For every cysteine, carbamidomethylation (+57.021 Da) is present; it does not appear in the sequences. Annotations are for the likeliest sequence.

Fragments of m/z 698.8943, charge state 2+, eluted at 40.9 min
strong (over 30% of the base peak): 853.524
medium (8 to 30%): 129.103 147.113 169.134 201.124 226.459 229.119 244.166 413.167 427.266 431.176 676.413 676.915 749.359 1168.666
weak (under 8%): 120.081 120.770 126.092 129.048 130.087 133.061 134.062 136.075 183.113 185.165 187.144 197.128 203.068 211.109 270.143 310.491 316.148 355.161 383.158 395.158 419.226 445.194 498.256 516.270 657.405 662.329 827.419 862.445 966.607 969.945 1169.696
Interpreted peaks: y9 = 853.52 | a2 = 201.12 | y12 = 1168.67 | b4 = 431.18 | b4-H2O = 413.17 | b2 = 229.12 | y9^2+ = 427.27 | int(PV-CO) = 169.13 | int(PV) = 197.13 | y7 = 657.41 | b2-H2O = 211.11 | int(SD) = 203.07 | b3 = 316.15 | y10 = 966.61
Top candidate: EVSDIPVGVGLGVR (90%)
Modified residues: none
Formula: C61H105N17O20
Matched intensity: 53%
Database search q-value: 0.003
Order taken from the database: E1-V2, P6-V7, G8-R14

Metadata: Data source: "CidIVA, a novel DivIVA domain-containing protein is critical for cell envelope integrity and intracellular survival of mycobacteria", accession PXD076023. Sample details: organism: Mycobacterium smegmatis; material: cell lysate immunoprecipitate; treatment: anti-FLAG pull-down; time: 12 h growth. Cleaved with trypsin. Spectra were acquired by HCD fragmentation; the instrument was orbitrap.